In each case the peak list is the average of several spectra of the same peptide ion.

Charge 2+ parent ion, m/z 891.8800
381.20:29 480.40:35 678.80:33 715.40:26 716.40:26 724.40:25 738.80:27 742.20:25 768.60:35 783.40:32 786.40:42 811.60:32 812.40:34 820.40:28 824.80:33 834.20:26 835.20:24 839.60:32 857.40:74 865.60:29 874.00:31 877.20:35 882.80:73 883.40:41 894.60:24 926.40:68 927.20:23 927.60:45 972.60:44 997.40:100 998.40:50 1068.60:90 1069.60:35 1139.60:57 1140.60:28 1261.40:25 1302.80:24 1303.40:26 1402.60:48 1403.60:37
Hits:
  AMYDYAAADSDEVSFK | 99%
Formula: C78H111N17O29S
Intensity explained: 59%
Bond coverage: 9 of 15
Identified fragments: 381.20: y3, 480.40: y4, 715.40: b6, 724.40: y6, 786.40: b7, 811.60: y7, 857.40: b8, 882.80: precursor-H2O++, 926.40: y8, 972.60: b9, 997.40: y9, 998.40: y9 iso1, 1068.60: y10, 1069.60: y10 iso1, 1139.60: y11, 1140.60: y11 iso1, 1302.80: y12, 1402.60: b13, 1403.60: b13 iso1

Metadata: The sample is from Danio rerio. The method of fragmentation was CID. The fragment scans are low resolution (about ±0.5 m/z).